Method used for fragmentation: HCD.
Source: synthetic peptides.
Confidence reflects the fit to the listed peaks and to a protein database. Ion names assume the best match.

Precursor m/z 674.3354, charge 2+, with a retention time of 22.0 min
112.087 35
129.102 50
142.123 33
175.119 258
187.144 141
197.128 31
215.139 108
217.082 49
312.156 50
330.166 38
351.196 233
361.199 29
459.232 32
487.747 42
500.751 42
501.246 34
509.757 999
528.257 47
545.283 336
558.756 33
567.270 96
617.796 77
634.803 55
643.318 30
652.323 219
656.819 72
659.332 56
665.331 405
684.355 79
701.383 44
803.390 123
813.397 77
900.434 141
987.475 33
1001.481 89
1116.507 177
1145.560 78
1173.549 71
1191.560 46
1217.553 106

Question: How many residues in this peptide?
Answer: Residues: 11.

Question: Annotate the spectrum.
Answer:
175.119	y1
361.199	y2
545.283	y4
701.383	y5
351.196	y5++
459.232	y7++
509.757	y8++
567.270	y9++
617.796	y10++
215.139	b2
330.166	b3
803.390	b7
900.434	b8
987.475	b9
1173.549	b10
528.257	y4-NH3
684.355	y5-NH3
813.397	y6-NH3
1001.481	y8-NH3
500.751	y8-H2O++
501.246	y8-NH3++
1116.507	y9-NH3
558.756	y9-NH3++
1217.553	y10-NH3
197.128	b2-H2O
312.156	b3-H2O
187.144	a2
1145.560	a10
665.331	precursor-H2O++
217.082	internal TD
112.087	imm R-NH3

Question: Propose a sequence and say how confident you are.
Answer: LTDTSERPSWR (prob. 0.99)

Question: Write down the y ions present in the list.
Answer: y1, y2, y4, y5, y7, y8, y9 and y10.